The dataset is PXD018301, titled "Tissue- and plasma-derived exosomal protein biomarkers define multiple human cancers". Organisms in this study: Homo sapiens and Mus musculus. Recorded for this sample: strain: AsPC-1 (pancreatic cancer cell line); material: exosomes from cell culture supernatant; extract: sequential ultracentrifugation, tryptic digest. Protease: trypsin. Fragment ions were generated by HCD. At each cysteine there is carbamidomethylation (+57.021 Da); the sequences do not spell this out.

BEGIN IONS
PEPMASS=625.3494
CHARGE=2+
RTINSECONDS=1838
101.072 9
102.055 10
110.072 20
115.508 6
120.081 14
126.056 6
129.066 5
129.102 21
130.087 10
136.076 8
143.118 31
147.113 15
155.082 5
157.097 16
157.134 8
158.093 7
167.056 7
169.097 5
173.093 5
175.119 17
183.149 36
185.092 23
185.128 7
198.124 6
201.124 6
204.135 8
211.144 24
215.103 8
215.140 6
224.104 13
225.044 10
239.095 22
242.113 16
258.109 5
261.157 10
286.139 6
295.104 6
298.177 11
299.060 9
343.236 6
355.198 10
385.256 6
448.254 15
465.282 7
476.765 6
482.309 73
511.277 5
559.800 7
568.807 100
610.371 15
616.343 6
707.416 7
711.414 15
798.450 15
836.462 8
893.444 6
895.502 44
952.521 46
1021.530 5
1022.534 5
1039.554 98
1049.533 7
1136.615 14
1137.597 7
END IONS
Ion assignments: 175.12: y1 | 385.26: y3 | 482.31: y4 | 610.37: y5 | 711.41: y6 | 798.45: y7 | 895.50: y8 | 448.25: y8 2+ | 952.52: y9 | 476.77: y9 2+ | 1039.55: y10 | 1136.62: y11 | 568.81: y11 2+ | 211.14: b2 | 298.18: b3 | 355.20: b4 | 158.09: y1-NH3 | 465.28: y4-NH3 | 1022.53: y10-NH3 | 511.28: y10-H2O 2+ | 559.80: y11-H2O 2+ | 183.15: a2 | 616.34: parent-H2O 2+ | 155.08: int. GP | 157.10: int. PS-CO | 185.09: int. PS | 224.10: int. PSG-H2O | 242.11: int. PSG | 286.14: int. PST | 101.07: immonium Q
Putative peptide: LPSGPSTQPPLR [confident, 99%]
Elemental formula: C55H92N16O17
Calculated monoisotopic mass: 1248.6826 Da
Mass error: +1.3 ppm
Explained intensity: 68%
Bonds covered: 10 of 11
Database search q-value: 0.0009
Protein: Gag-Pol polyprotein (Mela, P70355)
Position in protein: 114-125
Taxon: Mus musculus
Precursor neutral mass: 1248.684 Da
Termini: one end was not made by the enzyme
Order taken from the database: P10-L11